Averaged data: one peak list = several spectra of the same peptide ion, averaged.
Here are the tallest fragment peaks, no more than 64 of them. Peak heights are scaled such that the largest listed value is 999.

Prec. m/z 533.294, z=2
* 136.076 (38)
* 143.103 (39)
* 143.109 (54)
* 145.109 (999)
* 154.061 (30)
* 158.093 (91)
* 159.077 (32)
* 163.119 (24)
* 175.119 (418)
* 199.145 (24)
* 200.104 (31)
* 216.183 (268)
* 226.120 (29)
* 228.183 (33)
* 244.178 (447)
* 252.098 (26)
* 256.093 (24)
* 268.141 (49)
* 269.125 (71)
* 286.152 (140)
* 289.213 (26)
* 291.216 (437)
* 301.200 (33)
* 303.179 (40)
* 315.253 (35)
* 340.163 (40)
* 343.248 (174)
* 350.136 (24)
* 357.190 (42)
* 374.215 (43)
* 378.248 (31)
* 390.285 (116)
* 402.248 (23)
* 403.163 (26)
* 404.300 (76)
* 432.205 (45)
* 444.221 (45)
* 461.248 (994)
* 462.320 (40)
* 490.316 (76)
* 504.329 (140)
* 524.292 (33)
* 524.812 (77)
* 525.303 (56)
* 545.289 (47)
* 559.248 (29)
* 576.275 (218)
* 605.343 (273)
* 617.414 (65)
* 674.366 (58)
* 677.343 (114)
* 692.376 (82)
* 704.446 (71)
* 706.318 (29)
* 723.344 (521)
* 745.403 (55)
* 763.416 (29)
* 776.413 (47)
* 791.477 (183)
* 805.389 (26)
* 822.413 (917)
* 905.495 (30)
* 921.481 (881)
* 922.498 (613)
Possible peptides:
  [+144.1021]-VVFDSAQR: 99%
Modified residues: an iTRAQ 4-plex tag on the N-terminus; Molecular formula: C44[13C]3H76N13[15N]O14; Explained intensity: 63%; Bonds covered: 7 of 7; Residues the ladder does not order: none
Annotated peaks: 175.119 -> y1+; 303.179 -> y2+; 374.215 -> y3+; 461.248 -> y4+; 576.275 -> y5+; 723.344 -> y6+; 822.413 -> y7+; 244.178 -> b1+; 343.248 -> b2+; 490.316 -> b3+; 605.343 -> b4+; 692.376 -> b5+; 763.416 -> b6+; 158.093 -> y1-NH3+; 286.152 -> y2-NH3+; 357.190 -> y3-NH3+; 444.221 -> y4-NH3+; 559.248 -> y5-NH3+; 706.318 -> y6-NH3+; 805.389 -> y7-NH3+; 674.366 -> b5-H2O+; 745.403 -> b6-H2O+; 216.183 -> a1+; 315.253 -> a2+; 462.320 -> a3+; 524.292 -> precursor-H2O++; 159.077 -> int. SA; 200.104 -> int. AQ; 350.136 -> int. FDS; 145.109 -> tag ion

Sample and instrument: Organism of origin: Plasmodium falciparum. The method of fragmentation was HCD.